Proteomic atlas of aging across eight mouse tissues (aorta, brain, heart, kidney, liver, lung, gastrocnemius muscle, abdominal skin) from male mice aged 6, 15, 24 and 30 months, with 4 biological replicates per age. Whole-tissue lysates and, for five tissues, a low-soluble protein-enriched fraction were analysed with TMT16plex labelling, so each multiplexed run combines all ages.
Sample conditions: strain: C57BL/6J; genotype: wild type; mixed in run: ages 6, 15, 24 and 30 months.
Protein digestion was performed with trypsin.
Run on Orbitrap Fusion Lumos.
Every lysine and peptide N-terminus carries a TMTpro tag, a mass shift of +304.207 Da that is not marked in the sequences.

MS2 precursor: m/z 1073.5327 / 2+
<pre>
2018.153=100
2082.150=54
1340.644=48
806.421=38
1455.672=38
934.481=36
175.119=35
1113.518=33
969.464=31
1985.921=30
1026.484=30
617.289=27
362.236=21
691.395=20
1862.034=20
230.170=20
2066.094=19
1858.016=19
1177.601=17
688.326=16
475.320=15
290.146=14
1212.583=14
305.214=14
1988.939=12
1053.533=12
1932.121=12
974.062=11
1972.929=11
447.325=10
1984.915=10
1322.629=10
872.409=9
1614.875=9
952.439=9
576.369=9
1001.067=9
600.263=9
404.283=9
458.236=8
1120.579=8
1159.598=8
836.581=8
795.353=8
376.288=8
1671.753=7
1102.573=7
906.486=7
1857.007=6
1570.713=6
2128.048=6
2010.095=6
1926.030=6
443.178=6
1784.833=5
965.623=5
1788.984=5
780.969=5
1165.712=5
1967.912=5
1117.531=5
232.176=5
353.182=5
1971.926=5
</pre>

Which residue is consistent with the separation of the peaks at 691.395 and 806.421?
Here the gap is 115.026, a match for aspartate (D) with its residue mass of 115.027.

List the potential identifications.
1. GLTDDQVSGPPSAPTEDR (0.99)

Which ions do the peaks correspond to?
175.12: y1, 290.15: y2, 305.21: whole tag, 353.18: int(PPSA), 362.24: b1, 443.18: int(PTED), 447.33: a2, 475.32: b2, 576.37: b3, 600.26: y5-NH3, 617.29: y5, 688.33: y6, 691.40: b4, 806.42: b5, 872.41: y8, 906.49: a6, 934.48: b6, 952.44: y9-NH3, 969.46: y9, 1026.48: y10, 1102.57: b8-H2O, 1113.52: y11, 1120.58: b8, 1159.60: b9-H2O, 1177.60: b9, 1212.58: y12, 1322.63: y13-H2O, 1340.64: y13, 1455.67: y14, 1671.75: y16, 1784.83: y17

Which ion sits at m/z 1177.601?
mz=1177.601; ion=b9; description=the first 9 residues (GLTDDQVSG), charge 1+